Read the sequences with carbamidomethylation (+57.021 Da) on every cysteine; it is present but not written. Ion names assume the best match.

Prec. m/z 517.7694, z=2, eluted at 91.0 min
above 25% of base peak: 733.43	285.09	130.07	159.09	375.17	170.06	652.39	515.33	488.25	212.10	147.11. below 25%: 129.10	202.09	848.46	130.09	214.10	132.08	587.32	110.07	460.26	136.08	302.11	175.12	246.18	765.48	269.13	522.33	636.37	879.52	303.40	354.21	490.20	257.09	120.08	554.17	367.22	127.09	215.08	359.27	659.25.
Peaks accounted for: y1-H2O = 129.10, y1-NH3 = 130.09, Imm-Y = 136.08, y1 = 147.11, Imm-W = 159.09, y2 = 246.18, b2 = 302.11, y3 = 359.27, y6 2+ = 367.22, internal PNY = 375.17, internal PNYI = 488.25, internal DPNY = 490.20, y4 = 522.33, internal PNYIV = 587.32, y5 = 636.37, b5-NH3 = 659.25, y6 = 733.43, y7 = 848.46
Possible peptides:
1. WDPNYIVK | 99%
Modifications: none | Calculated monoisotopic mass: 1033.5233 Da | Protein match: 26-29kD-proteinase (CtsK1, Q9V3U6) | Protein positions: 25-32 | Species: Drosophila melanogaster

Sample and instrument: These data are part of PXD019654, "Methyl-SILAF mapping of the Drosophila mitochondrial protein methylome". In terms of species, the sample is from Drosophila melanogaster. The protein sample was treated with trypsin for digestion. Precursor fragmentation: HCD.